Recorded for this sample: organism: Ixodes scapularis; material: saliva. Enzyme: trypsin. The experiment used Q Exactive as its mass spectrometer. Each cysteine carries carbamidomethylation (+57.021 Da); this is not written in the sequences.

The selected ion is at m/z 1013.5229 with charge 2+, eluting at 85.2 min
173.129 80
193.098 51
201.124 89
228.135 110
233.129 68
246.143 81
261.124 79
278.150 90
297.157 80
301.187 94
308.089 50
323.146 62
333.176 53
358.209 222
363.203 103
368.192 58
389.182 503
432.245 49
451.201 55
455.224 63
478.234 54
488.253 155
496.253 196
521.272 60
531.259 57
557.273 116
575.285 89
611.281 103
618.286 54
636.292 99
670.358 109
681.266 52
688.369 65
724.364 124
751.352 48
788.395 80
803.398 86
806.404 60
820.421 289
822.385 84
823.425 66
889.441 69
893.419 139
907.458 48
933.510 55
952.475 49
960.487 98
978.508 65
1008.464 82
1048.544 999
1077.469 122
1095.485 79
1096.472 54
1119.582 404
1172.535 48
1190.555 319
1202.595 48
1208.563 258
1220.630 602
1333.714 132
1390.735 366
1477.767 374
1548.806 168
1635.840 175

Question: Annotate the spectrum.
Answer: 496.253 (y4) | 611.281 (y5) | 724.364 (y6) | 1048.544 (y9) | 1119.582 (y10) | 1220.630 (y11) | 1333.714 (y12) | 1390.735 (y13) | 1477.767 (y14) | 1548.806 (y15) | 1635.840 (y16) | 228.135 (b3) | 478.234 (b5) | 806.404 (b9) | 907.458 (b10) | 531.259 (b6-H2O) | 618.286 (b7-H2O) | 788.395 (b9-H2O) | 889.441 (b10-H2O) | 960.487 (b11-H2O) | 297.157 (int(APQ))

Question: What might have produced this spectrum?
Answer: GLGYSASGLTAPQVLDSYAR (high, 90%)

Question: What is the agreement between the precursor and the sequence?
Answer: Calculation gives m/z 1013.5156, hence an error of +7.2 ppm.